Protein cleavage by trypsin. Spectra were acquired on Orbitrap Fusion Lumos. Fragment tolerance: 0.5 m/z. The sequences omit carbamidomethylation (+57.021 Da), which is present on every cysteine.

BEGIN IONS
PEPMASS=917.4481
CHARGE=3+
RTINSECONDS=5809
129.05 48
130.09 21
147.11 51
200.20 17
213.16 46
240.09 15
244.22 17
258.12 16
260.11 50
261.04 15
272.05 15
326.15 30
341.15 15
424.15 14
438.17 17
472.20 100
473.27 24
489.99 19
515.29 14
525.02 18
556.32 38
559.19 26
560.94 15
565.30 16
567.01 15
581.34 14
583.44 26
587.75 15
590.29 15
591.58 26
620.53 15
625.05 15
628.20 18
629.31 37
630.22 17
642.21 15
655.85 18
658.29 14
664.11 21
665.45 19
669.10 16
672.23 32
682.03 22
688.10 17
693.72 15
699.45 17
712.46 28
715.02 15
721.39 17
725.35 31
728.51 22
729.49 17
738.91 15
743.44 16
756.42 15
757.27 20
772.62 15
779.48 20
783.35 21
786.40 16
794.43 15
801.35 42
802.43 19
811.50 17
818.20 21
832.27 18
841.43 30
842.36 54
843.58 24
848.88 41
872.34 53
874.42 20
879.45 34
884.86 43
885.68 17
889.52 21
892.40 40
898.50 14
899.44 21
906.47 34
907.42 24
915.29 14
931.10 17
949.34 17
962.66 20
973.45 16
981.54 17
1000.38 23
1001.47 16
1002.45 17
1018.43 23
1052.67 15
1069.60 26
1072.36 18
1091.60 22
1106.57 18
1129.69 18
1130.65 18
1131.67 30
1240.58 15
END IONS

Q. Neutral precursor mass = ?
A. That works out to 2749.322 Da: (m/z − 1.00728) × 3.

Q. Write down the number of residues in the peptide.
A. The peptide is 23 residues long.

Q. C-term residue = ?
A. It is lysine (K).

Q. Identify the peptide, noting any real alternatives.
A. RAAMELEAKEQS[Phospho]QENILQEPDLK
ID confidence: 0.99
Could also be: n/a

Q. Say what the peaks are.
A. 129.05 is a1 or y1-H2O, 147.11 is y1, 260.11 is y2, 472.20 is y4, 473.27 is y4 13C, 559.19 is b5, 565.30 is b10++, 629.31 is b11++, 672.23 is b6, 783.35 is b7-H2O, 801.35 is b7, 802.43 is b7 13C, 811.50 is y13++, 841.43 is b14++, 842.36 is y7, 872.34 is b8, 884.86 is prec-H3PO4+++, 898.50 is b15++, 962.66 is b17-H3PO4++, 1000.38 is b9, 1001.47 is b9 13C, 1069.60 is y9

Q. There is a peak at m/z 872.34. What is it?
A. At m/z 872.34 the ion is b8, which denotes the first 8 residues (RAAMELEA), charge 1+.

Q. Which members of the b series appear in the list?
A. b5, b6, b7, b8, b9, b10, b11, b14 and b15.